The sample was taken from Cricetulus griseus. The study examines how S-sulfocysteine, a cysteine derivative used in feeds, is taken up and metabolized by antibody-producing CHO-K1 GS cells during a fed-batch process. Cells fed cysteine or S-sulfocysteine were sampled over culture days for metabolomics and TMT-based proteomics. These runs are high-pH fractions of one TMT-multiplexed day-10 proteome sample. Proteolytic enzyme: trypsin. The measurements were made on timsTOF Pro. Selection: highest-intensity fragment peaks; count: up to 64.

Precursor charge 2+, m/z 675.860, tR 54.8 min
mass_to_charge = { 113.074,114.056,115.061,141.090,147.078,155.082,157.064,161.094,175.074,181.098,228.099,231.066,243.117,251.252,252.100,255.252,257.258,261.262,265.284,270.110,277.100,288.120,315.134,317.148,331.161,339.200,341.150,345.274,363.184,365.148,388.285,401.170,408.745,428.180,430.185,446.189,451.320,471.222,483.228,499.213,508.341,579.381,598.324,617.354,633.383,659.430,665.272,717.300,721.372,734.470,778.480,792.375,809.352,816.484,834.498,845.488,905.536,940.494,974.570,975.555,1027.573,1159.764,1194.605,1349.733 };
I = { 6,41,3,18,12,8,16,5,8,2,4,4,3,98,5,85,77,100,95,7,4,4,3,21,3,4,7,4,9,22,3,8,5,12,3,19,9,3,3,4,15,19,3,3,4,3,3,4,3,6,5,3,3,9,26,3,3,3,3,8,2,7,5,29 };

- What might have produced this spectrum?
  (+42.01)-ASSASAGTPAGK(+304.21)
Estimated confidence: confident, 99%

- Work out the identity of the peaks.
  b1 at 114.056, y6 at 834.498, internal SASA at 317.148, b5 at 446.189, y3 at 579.381, y2 at 508.341, b5-H2O at 428.180, y6-H2O at 816.484, y1 at 451.320, y8-NH3 at 975.555, b4-H2O at 341.150, b3-H2O at 270.110, y6-H2O^2 at 408.745, b3 at 288.120, b6-H2O at 499.213, b1+i at 115.061, y7 at 905.536, y8-H2O at 974.570

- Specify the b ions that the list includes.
  b1, b3 and b5.

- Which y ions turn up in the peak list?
  y1, y2, y3, y6 and y7.

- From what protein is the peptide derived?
  Zinc finger protein 830 (Znf830, A0A8C2LH16), residues 2 to 13; it is shared, with other genes numbering 1.

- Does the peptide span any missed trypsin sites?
  Missed sites: 0.